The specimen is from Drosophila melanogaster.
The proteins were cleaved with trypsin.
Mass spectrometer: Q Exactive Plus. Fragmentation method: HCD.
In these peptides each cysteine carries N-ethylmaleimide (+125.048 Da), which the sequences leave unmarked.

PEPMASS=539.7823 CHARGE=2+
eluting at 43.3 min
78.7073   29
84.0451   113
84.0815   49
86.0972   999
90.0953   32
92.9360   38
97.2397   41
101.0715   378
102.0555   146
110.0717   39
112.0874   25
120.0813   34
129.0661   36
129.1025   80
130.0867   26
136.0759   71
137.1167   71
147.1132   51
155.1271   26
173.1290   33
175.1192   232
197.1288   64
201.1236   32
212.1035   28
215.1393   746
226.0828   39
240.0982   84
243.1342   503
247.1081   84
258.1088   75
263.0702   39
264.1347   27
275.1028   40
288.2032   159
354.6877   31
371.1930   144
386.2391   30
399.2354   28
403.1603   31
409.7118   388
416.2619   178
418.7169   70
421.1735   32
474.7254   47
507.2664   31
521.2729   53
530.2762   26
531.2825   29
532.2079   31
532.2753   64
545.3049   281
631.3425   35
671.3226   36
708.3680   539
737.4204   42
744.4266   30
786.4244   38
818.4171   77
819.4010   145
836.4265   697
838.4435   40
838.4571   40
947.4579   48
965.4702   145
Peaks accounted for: 84.0451 (E-H2O immonium), 86.0972 (L/I immonium), 101.0715 (Q immonium), 102.0555 (E immonium), 112.0874 (R-NH3 immonium), 136.0759 (Y immonium), 175.1192 (y(1)), 215.1393 (a(2)), 240.0982 (internal EQ-H2O), 243.1342 (b(2)), 258.1088 (internal EQ), 288.2032 (y(2)), 354.6877 (y(5) 2+), 371.1930 (b(3)), 399.2354 (y(3)-NH3), 403.1603 (internal EQY-H2O), 409.7118 (y(6)-H2O 2+), 416.2619 (y(3)), 418.7169 (y(6) 2+), 421.1735 (internal EQY), 474.7254 (y(7)-NH3 2+), 545.3049 (y(4)), 708.3680 (y(5)), 818.4171 (y(6)-H2O), 819.4010 (y(6)-NH3), 836.4265 (y(6)), 947.4579 (y(7)-H2O), 965.4702 (y(7))
Sequences that fit:
- LEQYEQIR (prob. 99%)
PTMs: none
Protein match: Inositol-3-phosphate synthase (Inos, O97477)
Protein's organism: Drosophila melanogaster
Measured neutral mass: 1077.550 Da
Order not shown by the fragments: none